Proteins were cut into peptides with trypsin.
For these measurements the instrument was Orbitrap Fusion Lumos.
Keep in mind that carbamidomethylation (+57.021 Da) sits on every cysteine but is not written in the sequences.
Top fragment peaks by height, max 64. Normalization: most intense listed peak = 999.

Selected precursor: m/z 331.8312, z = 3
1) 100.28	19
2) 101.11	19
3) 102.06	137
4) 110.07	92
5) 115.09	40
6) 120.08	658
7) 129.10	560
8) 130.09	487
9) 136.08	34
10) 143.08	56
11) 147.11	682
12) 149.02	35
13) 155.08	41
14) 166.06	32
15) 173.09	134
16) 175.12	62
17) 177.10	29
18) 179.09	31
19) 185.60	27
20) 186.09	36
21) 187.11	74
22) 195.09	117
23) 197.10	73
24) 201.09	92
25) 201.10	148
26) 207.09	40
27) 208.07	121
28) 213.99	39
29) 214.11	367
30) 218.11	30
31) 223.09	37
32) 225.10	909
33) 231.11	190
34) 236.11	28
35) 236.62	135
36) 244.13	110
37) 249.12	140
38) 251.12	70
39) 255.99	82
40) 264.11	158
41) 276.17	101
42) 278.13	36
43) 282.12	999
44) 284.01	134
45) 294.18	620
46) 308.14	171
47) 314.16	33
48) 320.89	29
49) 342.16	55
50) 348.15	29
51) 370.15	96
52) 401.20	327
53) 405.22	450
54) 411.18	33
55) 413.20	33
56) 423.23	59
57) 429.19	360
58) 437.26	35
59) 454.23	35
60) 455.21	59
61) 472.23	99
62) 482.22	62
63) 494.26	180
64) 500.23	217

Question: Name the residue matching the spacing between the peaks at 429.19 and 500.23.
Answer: The two peaks differ by 71.04; this matches alanine (A), residue mass 71.04.

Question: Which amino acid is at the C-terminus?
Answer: Lysine, i.e. K.

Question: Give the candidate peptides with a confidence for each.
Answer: SHGFAAEFK (0.99)

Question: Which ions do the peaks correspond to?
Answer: 101.11 [immonium K], 102.06 [immonium E], 110.07 [immonium H], 115.09 [int(AA-CO)], 120.08 [immonium F], 129.10 [y1-H2O+], 130.09 [y1-NH3+], 143.08 [int(AA)], 147.11 [y1+], 173.09 [int(AE-CO)], 195.09 [int(HG)], 197.10 [a2+], 201.09 [int(AE)], 207.09 [b2-H2O+], 225.10 [b2+], 264.11 [b3-H2O+], 276.17 [y2-H2O+], 282.12 [b3+], 294.18 [y2+], 342.16 [int(HGF)], 401.20 [a4+], 405.22 [y3-H2O+], 411.18 [b4-H2O+], 413.20 [int(HGFA)], 423.23 [y3+], 429.19 [b4+], 472.23 [a5+], 482.22 [b5-H2O+], 494.26 [y4+], 500.23 [b5+]

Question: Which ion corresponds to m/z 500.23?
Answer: The ion at m/z 500.23 is b5+, corresponding to the first 5 residues (SHGFA), charge 1+.

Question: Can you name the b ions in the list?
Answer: b2, b3, b4 and b5.